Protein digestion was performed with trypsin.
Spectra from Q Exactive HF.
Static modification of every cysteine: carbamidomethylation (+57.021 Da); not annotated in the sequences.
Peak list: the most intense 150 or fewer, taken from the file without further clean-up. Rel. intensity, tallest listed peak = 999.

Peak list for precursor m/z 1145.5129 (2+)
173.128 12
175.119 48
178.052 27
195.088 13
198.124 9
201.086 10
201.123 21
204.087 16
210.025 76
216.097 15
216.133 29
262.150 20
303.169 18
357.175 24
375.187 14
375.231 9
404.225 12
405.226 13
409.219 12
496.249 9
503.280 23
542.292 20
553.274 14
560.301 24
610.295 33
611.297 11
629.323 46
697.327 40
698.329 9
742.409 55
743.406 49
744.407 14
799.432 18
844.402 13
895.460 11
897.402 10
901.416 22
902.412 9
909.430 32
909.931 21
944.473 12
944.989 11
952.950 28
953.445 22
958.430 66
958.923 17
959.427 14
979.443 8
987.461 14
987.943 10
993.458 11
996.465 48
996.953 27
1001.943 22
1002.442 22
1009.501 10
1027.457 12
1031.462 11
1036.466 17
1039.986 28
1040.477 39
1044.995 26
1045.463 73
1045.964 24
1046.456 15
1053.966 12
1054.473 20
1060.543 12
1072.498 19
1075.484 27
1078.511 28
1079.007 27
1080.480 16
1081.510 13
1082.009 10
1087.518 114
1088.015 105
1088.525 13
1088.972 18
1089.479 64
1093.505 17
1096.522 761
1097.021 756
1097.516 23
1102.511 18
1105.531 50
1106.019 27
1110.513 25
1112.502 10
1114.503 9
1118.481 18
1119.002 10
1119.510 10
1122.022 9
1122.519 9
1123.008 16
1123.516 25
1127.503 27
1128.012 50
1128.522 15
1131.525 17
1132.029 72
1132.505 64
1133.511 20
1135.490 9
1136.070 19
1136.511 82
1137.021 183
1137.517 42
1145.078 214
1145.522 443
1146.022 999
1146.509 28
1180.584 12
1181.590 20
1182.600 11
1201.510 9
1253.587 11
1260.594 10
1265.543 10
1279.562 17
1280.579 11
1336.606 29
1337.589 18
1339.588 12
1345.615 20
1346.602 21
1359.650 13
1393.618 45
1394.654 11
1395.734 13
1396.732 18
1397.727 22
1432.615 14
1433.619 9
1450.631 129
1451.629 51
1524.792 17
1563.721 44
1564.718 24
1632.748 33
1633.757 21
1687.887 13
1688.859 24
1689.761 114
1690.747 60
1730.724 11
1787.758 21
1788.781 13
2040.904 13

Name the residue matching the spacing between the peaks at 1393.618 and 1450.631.
Here the gap is 57.013, a match for glycine (G) with its residue mass of 57.021.

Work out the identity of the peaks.
y(1) +R at 175.12 | y(2) +S at 262.15 | y(3) +F at 409.22 | y(4) +S at 496.25 | y(5) +G at 553.27 | y(6) +G at 610.30 | y(7) +S at 697.33 | y(8) +F at 844.40 | y(9) +G at 901.42 | y(10) +G at 958.43 | y(11) +S at 1045.46 | y(12) +S at 1132.51 | y(13) +F at 1279.56 | y(14) +G at 1336.61 | y(15) +G at 1393.62 | y(16) +G at 1450.63 | y(17) +L at 1563.72 | y(18) +S(+79.97) at 1730.72 | y(19) +G at 1787.76 | y(21)^2 +SK at 1001.94 | y(23)^2 +SS at 1088.97 | b(2) +IS at 201.12 | b(4) +SS at 375.19 | b(5) +K at 503.28 | b(6) +G at 560.30 | b(9) +S(+79.97)LG at 897.40 | y(11)-18 at 1027.46 | y(12)-18 at 1114.50 | y(16)-18 at 1432.62 | y(18)-98 at 1632.75 | y(19)-98 at 1689.76 | y(20)-98^2 at 909.43 | y(21)-98^2 at 952.95 | y(22)-98^2 at 996.47 | y(22)-18^2 at 1036.47 | y(23)-98^2 at 1039.99 | b(4)-18 at 357.18 | b(6)-18 at 542.29 | b(7)-98 at 629.32 | b(8)-98 at 742.41 | b(9)-98 at 799.43 | b(11)-18 at 993.46 | b(12)-98 at 1060.54 | a(2) at 173.13 | precursor-98^2 at 1096.52 | precursor-18^2 at 1136.51 | internal-SK-18 at 198.12 | internal-SK at 216.13 | internal-SSK at 303.17 | y(6) 13C at 611.30 | y(7) 13C at 698.33 | b(8)-98 13C at 743.41 | b(8)-98 13C2 at 744.41 | y(9) 13C at 902.41 | y(20)-98^2 13C at 909.93 | y(21)-98^2 13C at 953.45 | y(10) 13C at 959.43 | y(21)^2 13C at 1002.44 | precursor-98^2 13C at 1097.02 | precursor-98^2 13C2 at 1097.52 | y(12) 13C at 1133.51 | precursor-18^2 13C at 1137.02 | precursor-18^2 13C2 at 1137.52 | y(16)-18 13C at 1433.62 | y(16) 13C at 1451.63 | y(17) 13C at 1564.72 | y(18)-98 13C at 1633.76

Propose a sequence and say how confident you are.
ISSSKGS(+79.97)LGGGFSSGGFSGGSFSR [very strong]

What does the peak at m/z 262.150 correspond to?
The peak at m/z 262.150 is assigned to y(2), which represents the last 2 residues (SR), charge 1+.

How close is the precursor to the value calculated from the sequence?
m/z calculated: 1145.5104. Resulting error: +2.2 ppm.